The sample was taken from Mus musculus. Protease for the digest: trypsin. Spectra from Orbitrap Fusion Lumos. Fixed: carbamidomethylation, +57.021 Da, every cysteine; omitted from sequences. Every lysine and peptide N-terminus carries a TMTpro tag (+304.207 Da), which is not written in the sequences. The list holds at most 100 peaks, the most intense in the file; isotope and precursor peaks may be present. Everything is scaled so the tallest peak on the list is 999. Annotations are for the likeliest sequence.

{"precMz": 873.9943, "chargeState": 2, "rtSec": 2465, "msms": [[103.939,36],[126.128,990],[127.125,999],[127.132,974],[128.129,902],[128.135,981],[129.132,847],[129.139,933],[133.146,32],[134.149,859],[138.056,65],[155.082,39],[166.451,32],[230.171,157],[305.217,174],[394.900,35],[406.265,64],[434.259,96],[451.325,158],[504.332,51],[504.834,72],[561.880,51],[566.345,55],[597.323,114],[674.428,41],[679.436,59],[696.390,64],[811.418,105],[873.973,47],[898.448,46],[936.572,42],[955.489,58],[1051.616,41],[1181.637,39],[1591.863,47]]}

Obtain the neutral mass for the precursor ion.
1745.974 Da, from (m/z − 1.00728) × 2.

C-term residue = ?
Lysine (K).

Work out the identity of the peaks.
  451.33 y(1) +K
  566.35 y(2) +D
  679.44 y(3) +L
  936.57 y(6) +SGL
  1051.62 y(7) +D
  434.26 b(1) +E
  597.32 b(2) +Y
  696.39 b(3) +V
  811.42 b(4) +D
  898.45 b(5) +S
  955.49 b(6) +G
  1181.64 b(8) +LL
  406.27 a(1)
  305.22 tag ion
  126.13 tag reporter
  127.13 tag reporter
  127.13 tag reporter
  128.13 tag reporter
  128.14 tag reporter
  129.13 tag reporter
  129.14 tag reporter
  133.15 tag reporter
  134.15 tag reporter

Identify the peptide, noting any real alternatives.
#1 EYVDSGLLDK: 0.99

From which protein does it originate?
Sorting nexin-19 (Snx19, Q6P4T1), residues 798 to 807.

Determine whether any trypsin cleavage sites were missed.
No, none.